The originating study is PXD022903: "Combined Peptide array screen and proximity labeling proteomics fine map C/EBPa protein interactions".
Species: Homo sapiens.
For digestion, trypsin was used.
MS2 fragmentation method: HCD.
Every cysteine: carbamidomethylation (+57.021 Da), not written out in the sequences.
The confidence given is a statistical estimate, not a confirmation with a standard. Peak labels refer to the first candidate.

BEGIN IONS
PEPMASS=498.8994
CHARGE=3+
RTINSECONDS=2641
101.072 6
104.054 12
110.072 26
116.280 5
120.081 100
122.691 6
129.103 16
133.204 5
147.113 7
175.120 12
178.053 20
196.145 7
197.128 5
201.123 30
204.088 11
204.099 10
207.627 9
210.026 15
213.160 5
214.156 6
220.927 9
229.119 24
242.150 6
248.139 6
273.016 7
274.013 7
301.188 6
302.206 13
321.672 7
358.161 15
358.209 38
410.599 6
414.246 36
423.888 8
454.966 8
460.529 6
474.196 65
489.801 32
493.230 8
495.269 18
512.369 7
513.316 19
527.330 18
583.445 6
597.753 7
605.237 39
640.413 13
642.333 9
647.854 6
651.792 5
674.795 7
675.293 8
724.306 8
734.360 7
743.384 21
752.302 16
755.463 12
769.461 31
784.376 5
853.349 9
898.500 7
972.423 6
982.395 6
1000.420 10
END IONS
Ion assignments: 147.113 is y1 +K, 301.188 is y3 +PG, 358.209 is y4 +G, 495.269 is y5 +H, 248.139 is y5^2, 642.333 is y6 +F, 321.672 is y6^2, 743.384 is y7 +T, 474.196 is b4, 605.237 is b5 +M, 752.302 is b6 +F, 853.349 is b7 +T, 1000.420 is b8 +F, 597.753 is b10^2 +HG, 674.795 is b12^2 +PG, 129.103 is y1-H2O, 724.306 is a6, 972.423 is a8, 104.054 is immonium M, 110.072 is immonium H, 120.081 is immonium F, 675.293 is b12^2 isotope
Proposed sequence: RSDDMFTFHGPGK, probability 99%
Modified residues: none | Chemical formula: C65H95N19O20S | Calculated mass: 1493.6721 Da | Error: +2.8 ppm | Bond coverage: 8 of 12 | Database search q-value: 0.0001 | Protein: E3 SUMO-protein ligase RanBP2 (RANBP2, P49792) | Residues: 1127-1139 | Measured neutral mass: 1493.676 Da | Order not shown by the fragments: R1-D4, P11-G12